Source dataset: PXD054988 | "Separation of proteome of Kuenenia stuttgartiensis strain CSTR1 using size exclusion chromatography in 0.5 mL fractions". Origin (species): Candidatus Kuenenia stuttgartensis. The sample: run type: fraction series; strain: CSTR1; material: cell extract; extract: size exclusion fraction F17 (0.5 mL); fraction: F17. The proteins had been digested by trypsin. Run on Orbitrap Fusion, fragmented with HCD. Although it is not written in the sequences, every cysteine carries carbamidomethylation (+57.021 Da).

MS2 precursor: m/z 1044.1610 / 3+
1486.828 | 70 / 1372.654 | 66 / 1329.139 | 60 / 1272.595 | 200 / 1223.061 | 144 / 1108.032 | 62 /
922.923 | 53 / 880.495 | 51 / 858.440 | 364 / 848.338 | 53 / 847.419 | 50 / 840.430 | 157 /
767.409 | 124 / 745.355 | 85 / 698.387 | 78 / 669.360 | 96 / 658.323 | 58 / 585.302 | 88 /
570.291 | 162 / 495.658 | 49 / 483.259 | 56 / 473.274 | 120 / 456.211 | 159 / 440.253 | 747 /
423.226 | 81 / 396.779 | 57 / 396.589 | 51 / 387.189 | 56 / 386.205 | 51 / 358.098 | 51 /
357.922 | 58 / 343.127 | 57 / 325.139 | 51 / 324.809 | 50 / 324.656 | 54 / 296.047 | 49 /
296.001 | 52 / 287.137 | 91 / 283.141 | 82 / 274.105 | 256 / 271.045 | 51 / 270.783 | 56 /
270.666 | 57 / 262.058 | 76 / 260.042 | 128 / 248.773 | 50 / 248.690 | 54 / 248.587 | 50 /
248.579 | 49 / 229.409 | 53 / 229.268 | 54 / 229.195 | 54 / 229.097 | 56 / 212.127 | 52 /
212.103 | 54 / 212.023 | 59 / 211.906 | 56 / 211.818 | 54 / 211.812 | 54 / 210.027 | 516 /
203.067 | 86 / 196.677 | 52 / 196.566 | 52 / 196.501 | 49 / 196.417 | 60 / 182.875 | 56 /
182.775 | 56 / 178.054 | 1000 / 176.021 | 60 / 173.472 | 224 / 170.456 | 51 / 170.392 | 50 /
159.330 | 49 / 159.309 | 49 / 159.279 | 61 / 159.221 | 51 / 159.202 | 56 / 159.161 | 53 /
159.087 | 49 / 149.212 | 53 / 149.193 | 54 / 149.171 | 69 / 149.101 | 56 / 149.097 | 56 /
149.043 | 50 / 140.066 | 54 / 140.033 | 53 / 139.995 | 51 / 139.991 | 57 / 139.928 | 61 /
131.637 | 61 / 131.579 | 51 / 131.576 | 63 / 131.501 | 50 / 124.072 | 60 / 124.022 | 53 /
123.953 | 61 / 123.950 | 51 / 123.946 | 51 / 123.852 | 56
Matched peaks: 203.07: b2 | 274.11: b3 | 387.19: b4 | 456.21: b5-H2O | 473.27: y4 | 847.42: y8 | 922.92: y17(2+) | 1108.03: y21(2+) | 1223.06: y23(2+) | 1272.60: y24(2+) | 1329.14: y25(2+) | 1372.65: y26(2+)
Rank 1: SDALSIVDDGTLVGEAGYNKYDSEGTPTQK, 90%
Mods: none
Chemical formula: C133H208N34O53
Explained intensity: 14%
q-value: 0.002
Specificity: one end was not made by the enzyme